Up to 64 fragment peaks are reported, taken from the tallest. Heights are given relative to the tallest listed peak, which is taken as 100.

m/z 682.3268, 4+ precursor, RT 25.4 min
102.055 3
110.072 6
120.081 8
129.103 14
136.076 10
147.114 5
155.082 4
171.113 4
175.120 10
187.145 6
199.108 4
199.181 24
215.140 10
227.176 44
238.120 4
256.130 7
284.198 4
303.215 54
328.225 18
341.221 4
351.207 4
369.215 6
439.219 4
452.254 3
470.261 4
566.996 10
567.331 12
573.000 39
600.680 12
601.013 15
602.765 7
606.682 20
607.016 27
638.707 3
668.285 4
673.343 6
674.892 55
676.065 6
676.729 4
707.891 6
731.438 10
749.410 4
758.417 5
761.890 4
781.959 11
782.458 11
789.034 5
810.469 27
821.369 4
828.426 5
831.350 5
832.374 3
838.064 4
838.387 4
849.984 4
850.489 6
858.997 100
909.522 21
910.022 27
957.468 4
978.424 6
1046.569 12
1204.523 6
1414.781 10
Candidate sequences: {"LTFHESLEKVGGHSPEFYNDYEK": "90%"}
PTMs: none | Precursor mass error: +4.4 ppm | Matched intensity: 15% | From protein: Lysine--tRNA ligase (lysS, Q729H5) | Stretches of unproven order: L1-T2, H4-L7, V10-S14, P15-E16, N19-D20, Y21-E22
Fragment matches:
- imm E, 102.055
- imm H, 110.072
- imm F, 120.081
- y1-H2O, 129.103
- imm Y, 136.076
- y1, 147.114
- a2, 187.145
- b2, 215.140
- y3, 439.219
- y9 2+, 602.765
- y5, 668.285
- b14 2+, 761.890
- y20 3+, 789.034
- y14 2+, 821.369
- b7, 828.426
- y6, 831.350
- y21 3+, 838.064
- b8, 957.468
- y7, 978.424
- y9, 1204.523

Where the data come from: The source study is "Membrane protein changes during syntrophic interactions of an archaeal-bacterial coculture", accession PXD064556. Organisms in this study: Nitratidesulfovibrio vulgaris str. Hildenborough and Methanococcus maripaludis S2. The sample: material: whole cells; medium: CCMA medium, anaerobic, 37 °C; time: stationary phase. For digestion, trypsin was used. The peptide ions were fragmented by HCD; the mass spectrometer was Orbitrap Exploris 480.